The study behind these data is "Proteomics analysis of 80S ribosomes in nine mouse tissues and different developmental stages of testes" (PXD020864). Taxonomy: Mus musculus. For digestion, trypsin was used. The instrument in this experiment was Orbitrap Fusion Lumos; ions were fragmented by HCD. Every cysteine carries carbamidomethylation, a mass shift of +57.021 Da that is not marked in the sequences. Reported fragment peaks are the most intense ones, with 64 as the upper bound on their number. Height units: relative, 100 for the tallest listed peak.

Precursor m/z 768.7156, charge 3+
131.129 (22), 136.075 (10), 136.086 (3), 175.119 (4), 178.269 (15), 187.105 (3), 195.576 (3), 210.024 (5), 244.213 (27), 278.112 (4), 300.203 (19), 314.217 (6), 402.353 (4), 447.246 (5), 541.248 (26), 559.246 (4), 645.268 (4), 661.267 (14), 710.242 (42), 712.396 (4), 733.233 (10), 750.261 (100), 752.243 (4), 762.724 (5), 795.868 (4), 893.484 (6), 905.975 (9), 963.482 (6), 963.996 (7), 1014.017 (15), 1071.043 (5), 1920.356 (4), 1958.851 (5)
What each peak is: 175.12: y1; 712.40: y13^2; 905.98: y16^2; 963.48: y17^2; 1014.02: y18^2; 1071.04: y19^2; 278.11: b2; 645.27: b11^2; 762.72: precursor-18^3; 136.08: imm. Y
What it could be:
- YNTDCVQGLTHSKAQEILAR (90%)
Modifications: only the fixed ones; Molecular formula: C97H158N30O33S; Mass error: -3.4 ppm; Intensity explained: 17%; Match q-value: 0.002; Source protein: Sodium/potassium-transporting ATPase subunit alpha-3 (Atp1a3, Q6PIC6); Location: 45-64